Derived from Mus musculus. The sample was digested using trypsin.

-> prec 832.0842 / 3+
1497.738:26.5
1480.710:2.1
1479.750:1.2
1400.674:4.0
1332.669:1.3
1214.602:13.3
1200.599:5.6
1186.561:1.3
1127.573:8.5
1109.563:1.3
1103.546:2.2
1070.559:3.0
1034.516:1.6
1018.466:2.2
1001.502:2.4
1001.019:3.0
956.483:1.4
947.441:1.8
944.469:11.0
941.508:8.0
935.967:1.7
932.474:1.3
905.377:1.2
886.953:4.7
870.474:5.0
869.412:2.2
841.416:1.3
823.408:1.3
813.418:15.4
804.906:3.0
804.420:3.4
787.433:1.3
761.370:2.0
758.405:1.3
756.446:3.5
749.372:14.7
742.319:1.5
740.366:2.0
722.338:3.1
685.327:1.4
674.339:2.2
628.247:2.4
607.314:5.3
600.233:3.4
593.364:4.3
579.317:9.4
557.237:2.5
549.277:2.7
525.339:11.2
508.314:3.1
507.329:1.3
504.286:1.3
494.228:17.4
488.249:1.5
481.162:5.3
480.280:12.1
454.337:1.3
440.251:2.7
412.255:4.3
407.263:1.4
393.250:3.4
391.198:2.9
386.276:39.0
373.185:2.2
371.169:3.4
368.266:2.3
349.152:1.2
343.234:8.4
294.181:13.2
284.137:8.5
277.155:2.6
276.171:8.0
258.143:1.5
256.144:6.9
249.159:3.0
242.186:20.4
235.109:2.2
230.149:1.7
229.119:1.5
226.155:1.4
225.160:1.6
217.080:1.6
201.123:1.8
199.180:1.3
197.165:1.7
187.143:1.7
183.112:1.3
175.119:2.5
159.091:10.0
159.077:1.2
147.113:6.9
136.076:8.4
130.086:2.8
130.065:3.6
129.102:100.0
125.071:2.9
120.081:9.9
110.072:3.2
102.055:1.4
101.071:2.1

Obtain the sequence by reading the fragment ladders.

The 3+ precursor at m/z 832.0842 corresponds to a neutral mass of 2493.231 Da.

y series | from C-terminus | start H2O + H+ (19.018):
y1 147.113: +128.095 = K
y2 294.181: +147.068 = F
y3 393.250: +99.069 = V
y4 480.280: +87.030 = S
y5 593.364: +113.084 = L/I
y7 870.474: +277.110 = a gap consistent with N + Y
y8 941.508: +71.034 = A
y9 1070.559: +129.051 = E
y10 1127.573: +57.014 = G
y11 1214.602: +87.029 = S
y12 1400.674: +186.072 = W
y13 1497.738: +97.064 = P
From the last y ion up to MH+: 996.50 = residues not identified by this step

Starting from a proton (1.007), the b series reads from the N-terminus:
b2 242.186: +241.179 = a gap consistent with K + L/I
b3 343.234: +101.048 = T
b4 494.228: +150.994 = C(+47.98)
b5 607.314: +113.086 = L/I
b6 722.338: +115.024 = D
b7 869.412: +147.074 = F

Across the two ladders, b 869.412 to the complement of y 1497.738: 128.10 = K

These steps get as far as [gap 241.179]TC(+47.98)LDFKPWSGEA[gap 277.110]LSVFK, leaving the gaps open. Mass does not tell L from I, so L stands for either.

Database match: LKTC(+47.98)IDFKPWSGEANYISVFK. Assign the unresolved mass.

241.179: LK, 241.179 by calculation
277.110: NY, 277.106 by calculation
Calculated mass 2493.225 Da; observed 2493.231 Da.

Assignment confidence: fairly high
Identified fragments:
129.102: y(1)-H2O
1497.738: y(13)
242.186: b(2)
494.228: b(4)
813.418: y(14)++
749.372: y(13)++
1214.602: y(11)
294.181: y(2)
480.280: y(4)
944.469: y(16)++
159.091: Imm-W
120.081: Imm-F
579.317: a(5)
284.137: int. PW
1127.573: y(10)
343.234: b(3)
136.076: Imm-Y
941.508: y(8)
276.171: y(2)-H2O
256.144: int. PW-CO
147.113: y(1)
481.162: int. TC(+47.98)ID
607.314: b(5)
870.474: y(7)
886.953: y(15)++
593.364: y(5)
1400.674: y(12)
804.420: y(14)-H2O++
371.169: int. PWS
393.250: y(3)
722.338: b(6)
1001.019: y(17)++
804.906: y(14)-NH3++
1070.559: y(9)
391.198: int. DFK
130.086: y(1)-NH3
277.155: y(2)-NH3
557.237: int. PWSGE
869.412: b(7)
1480.710: y(13)-NH3
740.366: y(13)-H2O++
201.123: int. IS
230.149: int. KT
225.160: b(2)-NH3
229.119: int. ID
488.249: int. DFKP
102.055: Imm-E
226.155: int. KP
1109.563: y(10)-H2O
183.112: int. IS-H2O
841.416: a(7)
349.152: int. ANY